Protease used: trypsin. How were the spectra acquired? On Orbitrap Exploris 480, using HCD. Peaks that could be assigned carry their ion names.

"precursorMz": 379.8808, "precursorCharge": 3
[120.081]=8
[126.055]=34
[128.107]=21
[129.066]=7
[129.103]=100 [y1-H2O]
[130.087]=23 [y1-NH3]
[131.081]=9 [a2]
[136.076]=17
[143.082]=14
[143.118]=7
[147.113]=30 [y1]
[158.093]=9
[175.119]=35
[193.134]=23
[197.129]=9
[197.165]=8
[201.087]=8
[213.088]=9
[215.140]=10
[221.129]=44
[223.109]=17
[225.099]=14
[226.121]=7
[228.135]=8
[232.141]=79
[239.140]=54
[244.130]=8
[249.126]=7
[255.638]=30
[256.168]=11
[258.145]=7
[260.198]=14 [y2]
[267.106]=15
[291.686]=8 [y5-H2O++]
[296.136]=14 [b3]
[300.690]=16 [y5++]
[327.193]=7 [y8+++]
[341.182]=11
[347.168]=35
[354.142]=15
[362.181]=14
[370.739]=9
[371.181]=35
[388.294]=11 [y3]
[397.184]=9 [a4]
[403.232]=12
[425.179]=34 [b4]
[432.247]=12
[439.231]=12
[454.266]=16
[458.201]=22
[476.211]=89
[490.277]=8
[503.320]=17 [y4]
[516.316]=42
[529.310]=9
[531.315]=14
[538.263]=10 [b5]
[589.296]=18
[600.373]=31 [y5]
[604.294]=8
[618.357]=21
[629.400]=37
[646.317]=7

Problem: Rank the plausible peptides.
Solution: ASHEIPDKLK, probability 99%